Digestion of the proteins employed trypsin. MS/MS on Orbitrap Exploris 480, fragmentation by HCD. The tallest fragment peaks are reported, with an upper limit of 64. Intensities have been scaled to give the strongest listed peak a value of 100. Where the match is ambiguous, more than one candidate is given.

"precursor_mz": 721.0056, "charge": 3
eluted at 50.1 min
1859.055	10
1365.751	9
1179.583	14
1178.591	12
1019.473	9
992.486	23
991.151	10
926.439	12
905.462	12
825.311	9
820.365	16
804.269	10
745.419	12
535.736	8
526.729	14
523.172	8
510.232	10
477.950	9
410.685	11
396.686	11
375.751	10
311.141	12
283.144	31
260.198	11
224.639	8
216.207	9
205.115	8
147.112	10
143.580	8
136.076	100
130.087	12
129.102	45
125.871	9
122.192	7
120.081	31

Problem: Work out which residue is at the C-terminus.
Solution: That is lysine (K).

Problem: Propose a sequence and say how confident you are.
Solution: YFKDEHYSVSC(cam)QNGSVLK
Assignment confidence: confident
Alternative assignments: none close

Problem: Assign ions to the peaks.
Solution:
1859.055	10 [unknown]
1365.751	9 [unknown]
1179.583	14 [unknown]
1178.591	12 [y11]
1019.473	9 [unknown]
992.486	23 [y9]
991.151	10 [unknown]
926.439	12 [unknown]
905.462	12 [y8]
825.311	9 [unknown]
820.365	16 [b6]
804.269	10 [unknown]
745.419	12 [y7]
535.736	8 [b8(2+)]
526.729	14 [b8-H2O(2+)]
523.172	8 [unknown]
510.232	10 [int KDEH]
477.950	9 [unknown]
410.685	11 [b6(2+)]
396.686	11 [unknown]
375.751	10 [unknown]
311.141	12 [b2]
283.144	31 [a2]
260.198	11 [y2]
224.639	8 [unknown]
216.207	9 [unknown]
205.115	8 [unknown]
147.112	10 [y1]
143.580	8 [unknown]
136.076	100 [immonium Y]
130.087	12 [y1-NH3]
129.102	45 [y1-H2O]
125.871	9 [unknown]
122.192	7 [unknown]
120.081	31 [immonium F]

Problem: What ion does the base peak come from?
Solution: m/z 136.076 is immonium Y: the immonium ion of tyrosine.